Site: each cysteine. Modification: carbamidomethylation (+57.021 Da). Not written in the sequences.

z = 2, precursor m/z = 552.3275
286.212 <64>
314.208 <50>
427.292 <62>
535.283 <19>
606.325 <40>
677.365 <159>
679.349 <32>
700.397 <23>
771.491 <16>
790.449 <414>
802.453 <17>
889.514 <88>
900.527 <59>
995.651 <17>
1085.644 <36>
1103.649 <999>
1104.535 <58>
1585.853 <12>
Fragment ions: 535.283 = y5+, 606.325 = y6+ +A, 677.365 = y7+ +A, 790.449 = y8+ +I, 889.514 = y9+ +V, 314.208 = b2+ +K(+86.04)V, 427.292 = b3+ +I, 700.397 = b6+ +AAM, 900.527 = b8+ +TV, 286.212 = a2+, 1103.649 = precursor+
Putative peptide: K(+86.04)VIAAMTVGK (90%)
Modified residues: hydroxyisobutyrylation on K1
Formula: C49H90N12O14S
Theoretical neutral mass: 1102.6420 Da
Mass error: -1.4 ppm
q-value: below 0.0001
Protein: AP-2 complex subunit beta (Ap2b1, Q9DBG3)
Protein positions: 36-45
Organism: Mus musculus
Precursor neutral mass: 1102.640 Da
Order taken from the database: T7-V8, G9-K10

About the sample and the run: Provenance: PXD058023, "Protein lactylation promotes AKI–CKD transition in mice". The sample under study is from Mus musculus. Proteins were proteolysed with trypsin. These spectra were measured on timsTOF Pro. Processing: isotope clusters collapsed and converted to charge 1; other peaks left as measured.